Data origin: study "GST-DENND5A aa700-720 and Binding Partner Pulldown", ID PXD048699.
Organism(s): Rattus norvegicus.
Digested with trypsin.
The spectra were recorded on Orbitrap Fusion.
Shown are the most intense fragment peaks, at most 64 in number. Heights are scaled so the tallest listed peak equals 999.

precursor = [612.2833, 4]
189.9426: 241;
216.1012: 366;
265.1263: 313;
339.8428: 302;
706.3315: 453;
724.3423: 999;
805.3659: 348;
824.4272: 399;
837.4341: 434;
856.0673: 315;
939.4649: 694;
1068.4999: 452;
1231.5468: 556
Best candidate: C[Carboxymethyl]KYGTLIYTNYEN[Deamidated]GKDDYVK
Probability correct: 0.90
Other contenders: none close
PTMs: carboxymethylation on C1 and deamidation on N13; Molecular formula: C109H160N24O38S; Monoisotopic mass: 2445.1046 Da; Explained intensity: 59%; Observed mass: 2445.104 Da
Interpreted peaks: 216.1012 int TN; 706.3315 b6-H2O; 724.3423 b6; 805.3659 y13++; 824.4272 y7; 837.4341 b7; 1068.4999 y9